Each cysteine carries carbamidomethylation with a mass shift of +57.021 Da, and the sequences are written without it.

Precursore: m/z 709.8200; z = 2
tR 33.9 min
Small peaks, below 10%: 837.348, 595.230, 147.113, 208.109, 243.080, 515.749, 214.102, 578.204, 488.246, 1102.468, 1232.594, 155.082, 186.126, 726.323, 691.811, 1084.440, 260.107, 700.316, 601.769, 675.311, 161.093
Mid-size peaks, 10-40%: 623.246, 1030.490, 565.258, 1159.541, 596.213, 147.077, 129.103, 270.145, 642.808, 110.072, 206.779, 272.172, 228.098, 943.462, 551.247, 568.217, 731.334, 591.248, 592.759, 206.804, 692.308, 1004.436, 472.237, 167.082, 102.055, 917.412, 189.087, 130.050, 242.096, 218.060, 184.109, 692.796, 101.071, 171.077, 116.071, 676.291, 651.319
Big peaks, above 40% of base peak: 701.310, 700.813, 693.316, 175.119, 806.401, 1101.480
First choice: QMESHIQSTSDR, almost certain, 99%
PTMs: none; Calculated monoisotopic mass: 1417.6256 Da; Precursor mass error: -0.1 ppm; Backbone bonds with an ion: 7 of 11; Protein: Importin subunit beta-1 (KPNB1, Q14974); Protein's organism: Homo sapiens; Residues whose order the peaks leave open: Q1-M2, S8-D11
Ions assigned:
* 101.071 = a1
* 102.055 = imm E
* 110.072 = imm H
* 161.093 = internal ST-CO
* 171.077 = internal ST-H2O
* 175.119 = y1
* 189.087 = internal ST
* 242.096 = b2-H2O
* 243.080 = b2-NH3
* 260.107 = b2
* 472.237 = y8 2+
* 515.749 = y9 2+
* 565.258 = y5
* 595.230 = b5-H2O
* 596.213 = b5-NH3
* 675.311 = y6-H2O
* 676.291 = y6-NH3
* 693.316 = y6
* 700.813 = p-H2O 2+
* 701.310 = p-NH3 2+
* 726.323 = b6
* 806.401 = y7
* 837.348 = b7-NH3
* 943.462 = y8
* 1030.490 = y9
* 1159.541 = y10

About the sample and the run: The sample was prepared from Homo sapiens. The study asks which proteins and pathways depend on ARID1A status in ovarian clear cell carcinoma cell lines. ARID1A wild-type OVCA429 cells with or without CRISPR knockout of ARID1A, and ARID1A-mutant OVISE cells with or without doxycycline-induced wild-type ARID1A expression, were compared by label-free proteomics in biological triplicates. The sample: strain: OVISE; material: cultured cells; genotype: ARID1A mutant with tet-inducible wild-type ARID1A; treatment: vehicle (DMSO); time: 96 h; medium: RPMI 1640 with 10% fetal calf serum. For these spectra the fragmentation method was HCD.